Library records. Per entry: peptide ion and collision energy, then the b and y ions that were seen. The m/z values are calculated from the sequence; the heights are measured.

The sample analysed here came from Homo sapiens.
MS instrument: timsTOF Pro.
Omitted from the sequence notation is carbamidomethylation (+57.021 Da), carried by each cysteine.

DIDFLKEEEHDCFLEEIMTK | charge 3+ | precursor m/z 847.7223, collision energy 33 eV
229.118 356 b2
248.160 537 y2
344.145 856 b3
379.201 420 y3
491.214 919 b4
492.285 696 y4
560.264 553 b9(2+)
585.780 356 y9(2+)
604.298 430 b5
621.328 521 y5
628.793 335 b10(2+)
686.307 590 b11(2+)
711.823 181 y11(2+)
732.393 271 b6
750.370 739 y6
766.322 393 b12(2+)
776.345 675 y12(2+)
839.856 569 b13(2+)
840.866 478 y13(2+)
863.454 409 y7
896.398 149 b14(2+)
905.387 404 y14(2+)
960.920 436 b15(2+)
969.435 558 y15(2+)
990.478 266 b8
1010.523 186 y8
1025.441 802 b16(2+)
1025.977 999 y16(2+)
1081.983 175 b17(2+)
1099.511 462 y17(2+)
1119.520 319 b9
1147.503 276 b18(2+)
1157.024 420 y18(2+)
1170.553 622 y9
1285.580 617 y10

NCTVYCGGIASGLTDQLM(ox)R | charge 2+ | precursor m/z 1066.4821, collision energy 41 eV
376.129 316 b3
435.238 458 y3
475.197 748 b4
638.260 612 b5
678.324 541 y5
779.372 239 y6
798.291 541 b6
855.312 361 b7
892.456 658 y7
912.334 999 b8
949.477 483 y8
1025.418 503 b9
1036.509 329 y9
1096.455 548 b10
1107.546 226 y10
1183.487 316 b11
1334.673 329 y13

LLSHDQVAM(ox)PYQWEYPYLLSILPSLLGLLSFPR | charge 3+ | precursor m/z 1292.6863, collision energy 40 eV
419.240 999 y3
506.272 354 y4
619.356 370 y5
694.352 281 b6
789.462 376 y7
1011.493 466 b9
1126.030 657 b18(2+)
1199.715 219 y11

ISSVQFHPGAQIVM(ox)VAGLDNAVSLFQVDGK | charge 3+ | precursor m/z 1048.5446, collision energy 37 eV
546.288 433 y5
682.870 511 b13(2+)
693.357 327 y6
756.387 571 b14(2+)
767.399 520 y15(2+)
805.922 350 b15(2+)
841.440 999 b16(2+)
869.951 520 b17(2+)
893.473 193 y8
896.462 442 b8
926.493 419 b18(2+)
992.541 368 y9
1126.081 456 b22(2+)
1169.597 529 b23(2+)
1177.621 373 y11
1292.648 267 y12

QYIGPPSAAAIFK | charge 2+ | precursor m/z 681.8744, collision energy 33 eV
292.129 981 b2
294.181 844 y2
405.213 790 b3
407.265 436 y3
462.235 318 b4
478.302 418 y4
707.409 381 y7
804.461 954 y8
814.409 427 b8
901.514 999 y9
958.536 954 y10
1071.620 926 y11

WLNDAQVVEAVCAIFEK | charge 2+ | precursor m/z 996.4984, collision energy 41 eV
300.171 106 b2
423.224 870 y3
536.308 517 y4
827.405 999 b7
937.481 576 y8
1066.524 870 y9
1126.553 470 b10
1264.661 341 y11

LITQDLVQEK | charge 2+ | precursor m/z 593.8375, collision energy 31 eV
404.214 233 y3
503.282 436 y4
571.309 482 b5
616.366 350 y5
731.393 999 y6
859.452 614 y7
960.500 477 y8

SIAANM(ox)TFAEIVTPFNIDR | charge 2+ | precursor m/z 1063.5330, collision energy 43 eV
290.146 495 y2
403.230 477 y3
457.241 637 b5
517.273 583 y4
604.276 999 b6
761.394 760 y6
862.442 601 y7
923.429 707 b9
1052.472 610 b10
1165.556 345 b11
1203.637 654 y10
1264.624 292 b12
1274.674 442 y11
1365.672 530 b13

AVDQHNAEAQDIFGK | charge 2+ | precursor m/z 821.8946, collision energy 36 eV
351.203 999 y3
414.198 401 b4
464.287 796 y4
551.257 592 b5
579.314 443 y5
778.409 455 y7
865.380 317 b8
907.452 54 y8
978.489 371 y9
1092.532 72 y10
1179.503 72 b11
1229.591 239 y11

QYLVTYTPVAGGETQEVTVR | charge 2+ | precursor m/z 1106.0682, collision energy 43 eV
292.129 999 b2
375.235 790 y3
405.213 899 b3
474.303 826 y4
504.282 263 b4
603.346 708 y5
605.329 663 b5
768.393 699 b6
869.440 726 b7
961.495 572 y8
1065.562 445 b9
1075.538 463 y10
1146.575 681 y11
1342.696 91 y13
1443.744 400 y14

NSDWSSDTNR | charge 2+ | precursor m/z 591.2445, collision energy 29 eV
390.210 566 y3
592.269 733 y5
679.301 966 y6
865.380 326 y7
980.407 999 y8

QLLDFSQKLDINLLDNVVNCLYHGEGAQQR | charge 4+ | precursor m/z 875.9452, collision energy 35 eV
242.150 705 b2
559.295 322 y5
617.329 333 b5
651.359 999 b11(2+)
708.380 395 b12(2+)
716.823 469 y12(2+)
745.359 390 y7
764.922 474 b13(2+)
930.426 446 y16(2+)
1043.510 711 y18(2+)
1045.481 277 y9
1188.626 316 b10
1432.639 406 y12